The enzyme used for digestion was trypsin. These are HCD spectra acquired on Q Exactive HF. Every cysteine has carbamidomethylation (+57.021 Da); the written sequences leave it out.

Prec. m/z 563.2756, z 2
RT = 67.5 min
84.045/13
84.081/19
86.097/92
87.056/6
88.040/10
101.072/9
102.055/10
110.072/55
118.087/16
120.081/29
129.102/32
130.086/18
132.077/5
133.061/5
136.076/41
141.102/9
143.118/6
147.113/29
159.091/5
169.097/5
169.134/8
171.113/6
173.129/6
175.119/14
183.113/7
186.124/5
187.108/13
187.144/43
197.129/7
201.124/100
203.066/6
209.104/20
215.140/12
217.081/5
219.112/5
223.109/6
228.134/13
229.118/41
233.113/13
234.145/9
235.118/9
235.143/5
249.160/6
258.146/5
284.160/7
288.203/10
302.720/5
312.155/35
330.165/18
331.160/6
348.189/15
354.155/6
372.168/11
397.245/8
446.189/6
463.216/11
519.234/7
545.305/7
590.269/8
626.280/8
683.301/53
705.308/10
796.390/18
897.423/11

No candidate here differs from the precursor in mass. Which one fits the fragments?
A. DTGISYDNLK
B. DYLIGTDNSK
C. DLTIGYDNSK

The answer is C. Ion matches (b and y): 2 for A, 4 for B and 10 for C.

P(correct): 99%
Peak assignments:
- y1, 147.113
- y2, 234.145
- y3, 348.189
- y4, 463.216
- y5, 626.280
- y6, 683.301
- y7, 796.390
- y8, 897.423
- b2, 229.118
- b3, 330.165
- y1-H2O, 129.102
- y1-NH3, 130.086
- y3-NH3, 331.160
- y4-NH3, 446.189
- b3-H2O, 312.155
- a1, 88.040
- a2, 201.124
- internal IG-CO, 143.118
- internal IG, 171.113
- internal LT-CO, 187.144
- internal LT-H2O, 197.129
- internal LT, 215.140
- imm. K-NH3, 84.081
- imm. L/I, 86.097
- imm. N, 87.056
- imm. Y, 136.076